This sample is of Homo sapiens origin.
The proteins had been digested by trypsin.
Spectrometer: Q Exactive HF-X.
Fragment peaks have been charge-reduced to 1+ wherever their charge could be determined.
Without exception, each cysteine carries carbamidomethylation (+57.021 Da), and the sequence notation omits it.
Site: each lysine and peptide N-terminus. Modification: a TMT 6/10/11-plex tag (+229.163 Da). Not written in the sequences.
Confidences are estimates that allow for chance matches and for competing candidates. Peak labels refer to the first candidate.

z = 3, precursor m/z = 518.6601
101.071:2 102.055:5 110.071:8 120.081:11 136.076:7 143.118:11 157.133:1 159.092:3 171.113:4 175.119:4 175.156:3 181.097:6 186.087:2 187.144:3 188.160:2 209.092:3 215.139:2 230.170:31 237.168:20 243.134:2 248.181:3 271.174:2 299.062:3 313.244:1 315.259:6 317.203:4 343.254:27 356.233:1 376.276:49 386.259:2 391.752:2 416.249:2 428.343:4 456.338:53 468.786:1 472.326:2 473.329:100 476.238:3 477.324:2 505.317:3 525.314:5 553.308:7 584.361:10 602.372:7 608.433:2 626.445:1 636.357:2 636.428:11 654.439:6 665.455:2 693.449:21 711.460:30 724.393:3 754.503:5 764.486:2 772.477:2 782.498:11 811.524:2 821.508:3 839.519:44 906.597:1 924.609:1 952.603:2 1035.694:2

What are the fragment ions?
376.276	y1
473.329	y2
237.168	y2(2+)
602.372	y3
772.477	y5
343.254	b1
456.338	b2
654.439	b4
711.460	b5
782.498	b6
839.519	b7
952.603	b8
584.361	y3-H2O
636.428	b4-H2O
693.449	b5-H2O
764.486	b6-H2O
821.508	b7-H2O
315.259	a1
428.343	a2
626.445	a4
754.503	a6
811.524	a7
924.609	a8
143.118	internal-GL-CO
171.113	internal-GL
186.087	internal-GAG
215.139	internal-LE-CO
243.134	internal-LE
102.055	imm. E
230.170	cleaved tag

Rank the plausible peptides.
LLPTGAGLEPK
Posterior probability: 0.99

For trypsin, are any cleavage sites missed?
None were missed.

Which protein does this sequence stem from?
Anion exchange protein 2 (SLC4A2, P04920), residues 643 to 653.

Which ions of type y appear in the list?
y1, y2, y3 and y5.